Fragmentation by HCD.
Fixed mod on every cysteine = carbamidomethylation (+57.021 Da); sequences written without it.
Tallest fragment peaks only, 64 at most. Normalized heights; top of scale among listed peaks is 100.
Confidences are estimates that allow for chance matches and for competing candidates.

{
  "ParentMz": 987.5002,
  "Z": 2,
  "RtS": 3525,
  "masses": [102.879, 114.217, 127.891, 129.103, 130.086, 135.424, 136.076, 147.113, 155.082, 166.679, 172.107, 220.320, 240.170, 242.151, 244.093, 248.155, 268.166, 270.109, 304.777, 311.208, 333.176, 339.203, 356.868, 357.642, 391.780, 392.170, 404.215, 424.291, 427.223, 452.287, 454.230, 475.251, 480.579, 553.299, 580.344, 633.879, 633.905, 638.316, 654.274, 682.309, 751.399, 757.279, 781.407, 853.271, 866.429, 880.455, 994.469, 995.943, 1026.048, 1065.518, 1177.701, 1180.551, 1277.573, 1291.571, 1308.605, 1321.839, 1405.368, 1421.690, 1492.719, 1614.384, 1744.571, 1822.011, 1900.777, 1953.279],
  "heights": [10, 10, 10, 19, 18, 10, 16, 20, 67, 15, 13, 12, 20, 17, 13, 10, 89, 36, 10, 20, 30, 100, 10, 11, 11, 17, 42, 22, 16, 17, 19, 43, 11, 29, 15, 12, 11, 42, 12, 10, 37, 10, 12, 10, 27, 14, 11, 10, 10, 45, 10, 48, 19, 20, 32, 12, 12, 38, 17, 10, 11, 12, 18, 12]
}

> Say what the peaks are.
y1 +K (147.11) | y3 +GE (333.18) | y4 +A (404.22) | y5 +A (475.25) | y6 +Y (638.32) | y7 +L (751.40) | y8 +D (866.43) | y10 +AQ (1065.52) | y11 +D (1180.55) | y12 +Q (1308.61) | y13 +L (1421.69) | y14 +A (1492.72) | y17²⁺ +PGL (880.46) | b6 (553.30) | y1-H2O (129.10) | y1-NH3 (130.09) | y12-NH3 (1291.57) | internal GLA (242.15) | internal PGL (268.17) | internal DPG (270.11) | internal PGLA (339.20) | internal PGLAL (452.29) | internal PGLALQ (580.34) | Imm-Y (136.08)

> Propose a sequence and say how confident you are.
  VDPGLALQDAQDLYAAGEK | firm, 99%

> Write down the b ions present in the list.
b6.